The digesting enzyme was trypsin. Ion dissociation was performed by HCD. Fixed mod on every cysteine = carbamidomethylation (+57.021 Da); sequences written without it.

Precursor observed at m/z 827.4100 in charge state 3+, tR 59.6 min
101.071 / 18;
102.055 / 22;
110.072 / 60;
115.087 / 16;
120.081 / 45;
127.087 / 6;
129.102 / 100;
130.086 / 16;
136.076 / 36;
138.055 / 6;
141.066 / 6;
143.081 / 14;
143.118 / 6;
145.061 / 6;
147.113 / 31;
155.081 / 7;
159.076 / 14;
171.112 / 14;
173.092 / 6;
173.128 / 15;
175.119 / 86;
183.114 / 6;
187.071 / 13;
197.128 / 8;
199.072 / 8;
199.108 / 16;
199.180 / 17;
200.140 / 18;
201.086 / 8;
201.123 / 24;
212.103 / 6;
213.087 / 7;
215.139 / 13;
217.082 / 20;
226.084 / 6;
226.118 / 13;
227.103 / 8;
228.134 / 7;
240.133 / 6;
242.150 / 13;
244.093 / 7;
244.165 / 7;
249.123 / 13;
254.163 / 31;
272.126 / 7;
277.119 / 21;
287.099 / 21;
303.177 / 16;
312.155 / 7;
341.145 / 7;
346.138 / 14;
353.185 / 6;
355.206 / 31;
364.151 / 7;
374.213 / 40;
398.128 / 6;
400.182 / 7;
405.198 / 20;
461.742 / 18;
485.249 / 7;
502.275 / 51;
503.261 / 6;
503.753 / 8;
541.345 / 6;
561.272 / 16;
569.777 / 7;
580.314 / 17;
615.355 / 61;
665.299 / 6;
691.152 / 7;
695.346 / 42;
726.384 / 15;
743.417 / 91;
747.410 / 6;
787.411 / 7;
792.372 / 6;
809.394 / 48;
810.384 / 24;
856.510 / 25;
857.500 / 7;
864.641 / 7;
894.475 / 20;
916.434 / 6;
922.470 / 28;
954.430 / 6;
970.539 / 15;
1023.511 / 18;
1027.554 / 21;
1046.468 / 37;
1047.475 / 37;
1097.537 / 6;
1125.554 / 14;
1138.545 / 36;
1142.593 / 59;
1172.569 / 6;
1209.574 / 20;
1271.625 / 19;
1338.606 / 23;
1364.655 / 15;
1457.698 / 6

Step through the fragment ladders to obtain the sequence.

The precursor's neutral mass is 2479.208 Da, given m/z 827.4100 and charge 3+.

y series, read from the C-terminus, starting from water plus a proton (19.018):
y1 175.119: +156.101 = R
y2 303.177: +128.058 = Q
y3 374.213: +71.036 = A
y4 502.275: +128.062 = Q
y5 615.355: +113.080 = L/I
y6 743.417: +128.062 = Q
y7 856.510: +113.093 = L/I
y8 970.539: +114.029 = N
y9 1027.554: +57.015 = G
y10 1142.593: +115.039 = maybe D
y11 1271.625: +129.032 = E
y? 1457.698: +186.073 = possibly W, or A + D, or E + G
Between the last y ion and the whole peptide (MH+): 1022.52 = residues left unassigned

Reading from the N-terminal end, the b series starts at a proton (1.007):
b2 254.163: +253.156 = possibly P + R
b3 355.206: +101.043 = T
b5 580.314: +225.108 = possibly P + Q
b6 695.346: +115.032 = D
b7 809.394: +114.048 = N
b8 922.470: +113.076 = L/I
b9 1023.511: +101.041 = T
b10 1138.545: +115.034 = D
b11 1209.574: +71.029 = A
b12 1338.606: +129.032 = E

These steps get as far as <253.156>T<225.108>DNLTDAE<115.039>GNLQLQAQR, leaving the gaps open. Any L could be I.

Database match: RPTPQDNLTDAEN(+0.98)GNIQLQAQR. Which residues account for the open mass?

Gap 253.156 -> RP (253.154)
Gap 225.108 -> PQ (225.111)
Gap 115.039 -> N(+0.98) (115.027)
Whole peptide: calculated 2479.205 Da, measured 2479.208.

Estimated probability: 0.99
Fragment annotation: 101.071 Q immonium, 102.055 E immonium, 159.076 int DA-CO, 171.112 int PT-CO, 173.092 int AE-CO, 175.119 y1, 187.071 int DA, 197.128 int LT-H2O, 199.072 int TD-H2O, 199.108 int PT, 200.140 int NL-CO, 201.086 int AE, 215.139 int LT, 217.082 int TD, 226.118 int PQ, 228.134 int NL, 242.150 int IQ, 244.093 int QD, 254.163 b2, 287.099 int N(+0.98)GN, 303.177 y2, 341.145 int PQD, 355.206 b3, 374.213 y3, 400.182 int N(+0.98)GNI, 405.198 b7++, 461.742 b8++, 485.249 y4-NH3, 502.275 y4, 503.261 b9-H2O++, 503.753 b9-NH3++, 561.272 b10-NH3++, 569.777 b10++, 580.314 b5, 615.355 y5, 695.346 b6, 726.384 y6-NH3, 743.417 y6, 792.372 b7-NH3, 809.394 b7, 856.510 y7, 894.475 a8, 922.470 b8, 970.539 y8, 1023.511 b9, 1027.554 y9, 1125.554 y10-NH3, 1138.545 b10, 1142.593 y10, 1209.574 b11, 1271.625 y11, 1338.606 b12, 1457.698 y13